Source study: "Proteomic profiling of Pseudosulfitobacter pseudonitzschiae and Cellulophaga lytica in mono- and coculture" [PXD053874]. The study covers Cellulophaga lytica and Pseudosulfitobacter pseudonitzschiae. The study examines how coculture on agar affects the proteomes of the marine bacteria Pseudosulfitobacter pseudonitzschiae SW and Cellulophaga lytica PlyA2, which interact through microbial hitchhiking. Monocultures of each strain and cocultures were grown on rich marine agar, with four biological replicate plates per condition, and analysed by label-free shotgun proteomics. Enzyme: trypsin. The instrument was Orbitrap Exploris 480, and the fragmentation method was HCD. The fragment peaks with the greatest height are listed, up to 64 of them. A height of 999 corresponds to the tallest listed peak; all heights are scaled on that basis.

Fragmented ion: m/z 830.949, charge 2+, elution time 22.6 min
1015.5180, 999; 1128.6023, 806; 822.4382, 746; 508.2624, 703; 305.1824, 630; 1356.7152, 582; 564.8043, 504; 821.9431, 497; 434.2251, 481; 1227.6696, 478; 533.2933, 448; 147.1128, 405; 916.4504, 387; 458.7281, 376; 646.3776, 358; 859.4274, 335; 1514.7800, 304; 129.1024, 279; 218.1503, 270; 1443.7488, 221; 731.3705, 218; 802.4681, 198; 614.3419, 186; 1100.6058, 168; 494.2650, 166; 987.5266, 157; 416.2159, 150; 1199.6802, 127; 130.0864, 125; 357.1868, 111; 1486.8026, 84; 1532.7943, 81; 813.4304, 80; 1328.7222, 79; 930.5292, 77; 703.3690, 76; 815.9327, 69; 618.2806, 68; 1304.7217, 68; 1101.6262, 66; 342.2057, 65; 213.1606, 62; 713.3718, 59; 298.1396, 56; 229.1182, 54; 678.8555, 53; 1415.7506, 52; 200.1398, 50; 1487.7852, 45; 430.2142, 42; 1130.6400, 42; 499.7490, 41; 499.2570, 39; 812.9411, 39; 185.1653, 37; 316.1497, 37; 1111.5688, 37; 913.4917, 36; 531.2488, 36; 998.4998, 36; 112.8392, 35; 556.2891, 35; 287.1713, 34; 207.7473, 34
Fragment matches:
* 129.1024 = y1-H2O+
* 130.0864 = y1-NH3+
* 147.1128 = y1+
* 185.1653 = int VI-CO
* 200.1398 = y2-H2O+
* 213.1606 = int VI
* 218.1503 = y2+
* 229.1182 = int VE
* 287.1713 = y3-H2O+
* 298.1396 = int VES-H2O
* 305.1824 = y3+
* 316.1497 = int VES
* 342.2057 = int IVE
* 357.1868 = b3+
* 416.2159 = y4-H2O+
* 430.2142 = b8++
* 434.2251 = y4+
* 458.7281 = b9++
* 499.2570 = b10-H2O++
* 499.7490 = b10-NH3++
* 508.2624 = b10++
* 531.2488 = b5+
* 533.2933 = y5+
* 556.2891 = b11-NH3++
* 564.8043 = b11++
* 614.3419 = b12++
* 618.2806 = b6+
* 646.3776 = y6+
* 678.8555 = b13++
* 703.3690 = a7+
* 731.3705 = b7+
* 802.4681 = y8+
* 821.9431 = precursor-H2O++
* 822.4382 = precursor-NH3++
* 859.4274 = b8+
* 913.4917 = y9-NH3+
* 916.4504 = b9+
* 930.5292 = y9+
* 987.5266 = a10+
* 998.4998 = b10-NH3+
* 1015.5180 = b10+
* 1100.6058 = a11+
* 1111.5688 = b11-NH3+
* 1128.6023 = b11+
* 1130.6400 = y11+
* 1199.6802 = a12+
* 1227.6696 = b12+
* 1328.7222 = a13+
* 1356.7152 = b13+
* 1415.7506 = y14-H2O+
* 1443.7488 = b14+
* 1514.7800 = b15+
Best hit: RAESSSIQGVIVESAK
Chance of being right: 99%
Calculated mass: 1659.8792 Da | Species: Cellulophaga lytica | Observed mass: 1659.883 Da